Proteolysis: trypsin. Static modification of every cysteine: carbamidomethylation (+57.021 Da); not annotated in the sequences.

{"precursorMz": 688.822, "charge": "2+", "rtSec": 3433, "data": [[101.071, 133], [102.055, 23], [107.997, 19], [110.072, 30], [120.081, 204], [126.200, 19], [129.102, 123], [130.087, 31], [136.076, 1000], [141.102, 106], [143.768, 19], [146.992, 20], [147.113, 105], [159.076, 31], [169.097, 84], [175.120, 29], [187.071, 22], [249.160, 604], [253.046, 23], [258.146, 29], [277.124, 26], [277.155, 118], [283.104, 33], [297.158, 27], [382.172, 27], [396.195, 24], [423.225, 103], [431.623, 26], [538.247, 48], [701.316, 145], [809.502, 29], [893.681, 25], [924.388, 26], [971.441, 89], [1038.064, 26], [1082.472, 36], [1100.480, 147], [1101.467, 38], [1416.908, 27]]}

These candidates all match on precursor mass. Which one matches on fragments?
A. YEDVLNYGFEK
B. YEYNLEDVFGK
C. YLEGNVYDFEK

C: YLEGNVYDFEK. Matched fragment ions of the b and y series: 3 for A, 1 for B and 8 for C.

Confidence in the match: near certain, 99%
Labelled peaks: 147.113: y1, 423.225: y3, 538.247: y4, 701.316: y5, 971.441: y8, 1100.480: y9, 277.155: b2, 1101.467: b9, 129.102: y1-H2O, 130.087: y1-NH3, 258.146: y2-H2O, 1082.472: y9-H2O, 249.160: a2, 159.076: int. EG-CO, 187.071: int. EG, 102.055: Imm-E, 120.081: Imm-F, 136.076: Imm-Y